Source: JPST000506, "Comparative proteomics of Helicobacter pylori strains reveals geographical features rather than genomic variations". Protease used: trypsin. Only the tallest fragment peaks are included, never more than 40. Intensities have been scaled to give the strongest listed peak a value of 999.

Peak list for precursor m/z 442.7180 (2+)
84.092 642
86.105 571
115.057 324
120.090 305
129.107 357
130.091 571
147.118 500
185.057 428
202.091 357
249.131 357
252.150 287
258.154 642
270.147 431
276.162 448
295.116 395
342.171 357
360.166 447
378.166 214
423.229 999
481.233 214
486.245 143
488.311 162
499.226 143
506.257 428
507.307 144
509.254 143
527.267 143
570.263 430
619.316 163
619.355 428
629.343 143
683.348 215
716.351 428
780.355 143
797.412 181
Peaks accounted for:
ion	m/z
b2-NH3	185.057
y5^2	342.171
y3	423.229
y4	570.263
y5	683.348
y6-NH3	780.355
Putative peptide: SNLM[+15.9949]FEK
Confidence: probable, 90%
Mods: oxidation on M4; Elemental formula: C38H61N9O13S; Theoretical neutral mass: 883.4110 Da; Precursor error: +11.9 ppm; Intensity explained: 21%; Backbone bonds with an ion: 3 of 6; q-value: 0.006; Order not shown by the fragments: S1-N2, F5-K7